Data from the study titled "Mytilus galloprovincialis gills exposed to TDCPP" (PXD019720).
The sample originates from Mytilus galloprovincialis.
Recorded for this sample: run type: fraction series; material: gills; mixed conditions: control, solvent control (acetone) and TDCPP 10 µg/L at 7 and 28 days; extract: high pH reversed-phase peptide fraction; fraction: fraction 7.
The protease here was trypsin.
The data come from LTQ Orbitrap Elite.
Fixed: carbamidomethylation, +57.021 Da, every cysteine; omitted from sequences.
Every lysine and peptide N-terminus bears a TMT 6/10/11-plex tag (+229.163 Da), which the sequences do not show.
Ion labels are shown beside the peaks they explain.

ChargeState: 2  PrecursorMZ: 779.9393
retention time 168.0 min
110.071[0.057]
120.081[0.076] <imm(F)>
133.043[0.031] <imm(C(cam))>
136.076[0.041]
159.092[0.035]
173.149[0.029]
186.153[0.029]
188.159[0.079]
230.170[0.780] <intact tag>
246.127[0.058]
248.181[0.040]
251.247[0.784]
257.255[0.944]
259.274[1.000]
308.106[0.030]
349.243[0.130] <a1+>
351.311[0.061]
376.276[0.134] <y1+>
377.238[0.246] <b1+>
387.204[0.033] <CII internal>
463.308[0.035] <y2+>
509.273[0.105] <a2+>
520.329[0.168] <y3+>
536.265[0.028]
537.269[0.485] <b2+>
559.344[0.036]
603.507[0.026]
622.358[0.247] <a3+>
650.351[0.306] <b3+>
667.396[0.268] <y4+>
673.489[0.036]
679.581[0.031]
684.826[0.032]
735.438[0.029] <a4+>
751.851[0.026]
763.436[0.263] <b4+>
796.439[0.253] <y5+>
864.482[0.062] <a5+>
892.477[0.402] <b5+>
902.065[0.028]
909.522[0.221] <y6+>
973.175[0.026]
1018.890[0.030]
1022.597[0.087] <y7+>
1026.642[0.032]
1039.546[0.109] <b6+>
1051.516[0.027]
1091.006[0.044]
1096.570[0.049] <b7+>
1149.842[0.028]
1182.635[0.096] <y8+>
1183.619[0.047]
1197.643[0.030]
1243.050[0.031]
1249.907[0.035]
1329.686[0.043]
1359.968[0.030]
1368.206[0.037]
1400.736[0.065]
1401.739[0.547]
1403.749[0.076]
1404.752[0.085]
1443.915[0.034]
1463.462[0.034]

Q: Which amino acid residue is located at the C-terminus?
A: The residue is lysine (K).

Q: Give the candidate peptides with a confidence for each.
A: FCIIEFGSK
Certainty: 99%